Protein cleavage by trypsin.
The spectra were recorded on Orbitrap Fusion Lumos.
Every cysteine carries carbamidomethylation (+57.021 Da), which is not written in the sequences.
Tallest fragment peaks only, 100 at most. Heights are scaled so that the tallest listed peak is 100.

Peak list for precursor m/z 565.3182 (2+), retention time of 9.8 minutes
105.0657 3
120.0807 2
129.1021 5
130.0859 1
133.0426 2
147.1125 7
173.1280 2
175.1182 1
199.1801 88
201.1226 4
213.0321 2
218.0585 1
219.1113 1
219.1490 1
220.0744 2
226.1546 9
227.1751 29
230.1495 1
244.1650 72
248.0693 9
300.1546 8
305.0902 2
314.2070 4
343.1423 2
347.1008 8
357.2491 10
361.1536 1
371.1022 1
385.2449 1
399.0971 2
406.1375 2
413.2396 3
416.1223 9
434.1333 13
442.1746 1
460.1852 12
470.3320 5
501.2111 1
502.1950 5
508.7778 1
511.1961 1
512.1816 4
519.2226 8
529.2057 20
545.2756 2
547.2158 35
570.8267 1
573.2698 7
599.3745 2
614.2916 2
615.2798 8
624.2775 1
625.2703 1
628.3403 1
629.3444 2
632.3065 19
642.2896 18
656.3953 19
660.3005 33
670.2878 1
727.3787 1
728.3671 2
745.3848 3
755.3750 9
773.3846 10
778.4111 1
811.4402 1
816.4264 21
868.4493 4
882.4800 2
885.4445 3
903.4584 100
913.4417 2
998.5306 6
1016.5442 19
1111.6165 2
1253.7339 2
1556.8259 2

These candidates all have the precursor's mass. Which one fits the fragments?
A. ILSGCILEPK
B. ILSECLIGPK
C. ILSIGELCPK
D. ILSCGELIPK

(D)
Series b and y, matched ions: 9 for A, 8 for B, 8 for C and 14 for D.

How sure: very high, 99%
Fragment annotation:
| m/z | ion |
|---|---|
| 129.1021 | y1-H2O |
| 130.0859 | y1-NH3 |
| 133.0426 | Imm-C(cam) |
| 147.1125 | y1 |
| 173.1280 | int LS-CO |
| 199.1801 | a2 |
| 201.1226 | int LS |
| 218.0585 | int CG |
| 220.0744 | int SC-CO |
| 226.1546 | y2-H2O |
| 227.1751 | b2 |
| 244.1650 | y2 |
| 248.0693 | int SC |
| 300.1546 | int GEL |
| 305.0902 | int SCG |
| 314.2070 | b3 |
| 343.1423 | int LSC-H2O |
| 347.1008 | int CGE |
| 357.2491 | y3 |
| 361.1536 | int LSC |
| 413.2396 | int GELI |
| 434.1333 | int SCGE |
| 460.1852 | int CGEL |
| 470.3320 | y4 |
| 508.7778 | y9++ |
| 599.3745 | y5 |
| 632.3065 | a6 |
| 642.2896 | b6-H2O |
| 656.3953 | y6 |
| 660.3005 | b6 |
| 745.3848 | a7 |
| 755.3750 | b7-H2O |
| 773.3846 | b7 |
| 816.4264 | y7 |
| 885.4445 | y8-H2O |
| 903.4584 | y8 |
| 998.5306 | y9-H2O |
| 1016.5442 | y9 |